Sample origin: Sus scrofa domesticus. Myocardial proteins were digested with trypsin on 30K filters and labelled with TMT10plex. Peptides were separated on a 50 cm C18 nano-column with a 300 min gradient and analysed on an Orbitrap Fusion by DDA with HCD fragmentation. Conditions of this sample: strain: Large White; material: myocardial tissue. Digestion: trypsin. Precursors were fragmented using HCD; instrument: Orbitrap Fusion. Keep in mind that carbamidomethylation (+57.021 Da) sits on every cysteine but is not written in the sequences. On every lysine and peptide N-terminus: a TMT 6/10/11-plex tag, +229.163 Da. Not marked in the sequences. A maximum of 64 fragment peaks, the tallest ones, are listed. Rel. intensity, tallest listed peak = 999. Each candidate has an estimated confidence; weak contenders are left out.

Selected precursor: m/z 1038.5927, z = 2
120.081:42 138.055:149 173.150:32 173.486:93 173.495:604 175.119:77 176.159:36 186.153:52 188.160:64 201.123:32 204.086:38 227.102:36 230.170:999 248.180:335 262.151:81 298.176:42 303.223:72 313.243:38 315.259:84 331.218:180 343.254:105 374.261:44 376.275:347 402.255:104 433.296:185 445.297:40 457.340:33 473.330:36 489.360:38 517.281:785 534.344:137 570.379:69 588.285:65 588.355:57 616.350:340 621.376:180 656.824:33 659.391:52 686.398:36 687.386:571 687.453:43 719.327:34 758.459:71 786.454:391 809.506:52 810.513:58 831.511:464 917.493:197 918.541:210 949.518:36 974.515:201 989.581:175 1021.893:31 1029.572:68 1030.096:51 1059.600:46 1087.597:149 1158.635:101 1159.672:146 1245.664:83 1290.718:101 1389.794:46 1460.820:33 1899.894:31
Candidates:
#1 TADVAVMGLASPLSTGK 0.99
PTMs: only the fixed ones | Chemical formula: C85[13C]8H160N20[15N]2O28S | Precursor mass error: +0.3 ppm | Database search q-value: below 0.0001 | Order not fixed by the main ion series: P12-L13
Peak labels: 376.275 is y1 | 433.296 is y2 | 534.344 is y3 | 621.376 is y4 | 831.511 is y6 | 918.541 is y7 | 989.581 is y8 | 1290.718 is y11 | 1389.794 is y12 | 1460.820 is y13 | 331.218 is b1 | 402.255 is b2 | 517.281 is b3 | 616.350 is b4 | 687.386 is b5 | 786.454 is b6 | 917.493 is b7 | 974.515 is b8 | 1087.597 is b9 | 1158.635 is b10 | 1245.664 is b11 | 686.398 is y12-18^2 | 303.223 is a1 | 374.261 is a2 | 588.355 is a4 | 659.391 is a5 | 758.459 is a6 | 1059.600 is a9 | 201.123 is internal-LS | 298.176 is internal-SPL | 230.170 is whole tag